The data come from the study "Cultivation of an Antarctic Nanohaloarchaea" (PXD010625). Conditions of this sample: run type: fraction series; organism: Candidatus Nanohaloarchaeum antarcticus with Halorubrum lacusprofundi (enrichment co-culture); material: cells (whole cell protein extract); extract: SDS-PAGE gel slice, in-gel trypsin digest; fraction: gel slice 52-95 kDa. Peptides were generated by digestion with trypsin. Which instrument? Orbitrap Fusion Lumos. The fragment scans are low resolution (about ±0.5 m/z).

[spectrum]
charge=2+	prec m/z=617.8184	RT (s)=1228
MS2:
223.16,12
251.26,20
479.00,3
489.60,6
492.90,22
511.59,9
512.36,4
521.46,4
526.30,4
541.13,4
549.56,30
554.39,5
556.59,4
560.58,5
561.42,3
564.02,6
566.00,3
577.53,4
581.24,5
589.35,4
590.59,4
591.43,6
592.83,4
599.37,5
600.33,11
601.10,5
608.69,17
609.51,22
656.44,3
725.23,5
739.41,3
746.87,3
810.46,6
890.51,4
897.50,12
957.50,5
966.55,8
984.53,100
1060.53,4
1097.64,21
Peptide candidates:
- HLSSAH[+57.0215]AELGR, uncertain, 55%
- HLSSAHAE[+57.0215]LGR, outside chance, 20%
- another sequence or form, outside chance, 25%
Positional isomers that this scan does not fully resolve.
Assigned peaks under the best match: {"984.53": "y9", "549.56": "y10(2+)", "492.90": "y9(2+)", "1097.64": "y10", "251.26": "b2", "608.69": "precursor-H2O(2+)", "223.16": "a2", "897.50": "y8", "966.55": "y9-H2O", "810.46": "y7", "890.51": "b8", "1060.53": "b10", "739.41": "y6"}